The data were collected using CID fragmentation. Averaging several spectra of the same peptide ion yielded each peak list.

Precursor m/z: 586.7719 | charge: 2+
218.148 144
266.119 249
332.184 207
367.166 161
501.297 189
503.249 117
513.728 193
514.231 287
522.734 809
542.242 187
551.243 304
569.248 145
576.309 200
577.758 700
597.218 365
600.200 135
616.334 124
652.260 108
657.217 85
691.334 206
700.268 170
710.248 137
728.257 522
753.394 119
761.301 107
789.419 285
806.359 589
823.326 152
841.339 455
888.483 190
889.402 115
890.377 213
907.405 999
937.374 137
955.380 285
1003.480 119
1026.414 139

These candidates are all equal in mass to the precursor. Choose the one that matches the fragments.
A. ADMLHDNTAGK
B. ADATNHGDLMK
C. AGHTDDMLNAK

Answer: C

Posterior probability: 0.99
Explained peaks:
| m/z | ion |
|---|---|
| 218.148 | y2 |
| 266.119 | b3 |
| 332.184 | y3 |
| 367.166 | b4 |
| 522.734 | y9(2+) |
| 542.242 | y10-H2O(2+) |
| 551.243 | y10(2+) |
| 576.309 | y5 |
| 577.758 | parent-H2O(2+) |
| 597.218 | b6 |
| 691.334 | y6 |
| 700.268 | a7 |
| 710.248 | b7-H2O |
| 728.257 | b7 |
| 806.359 | y7 |
| 823.326 | b8-H2O |
| 841.339 | b8 |
| 889.402 | y8-H2O |
| 890.377 | y8-NH3 |
| 907.405 | y8 |
| 937.374 | b9-H2O |
| 955.380 | b9 |
| 1026.414 | b10 |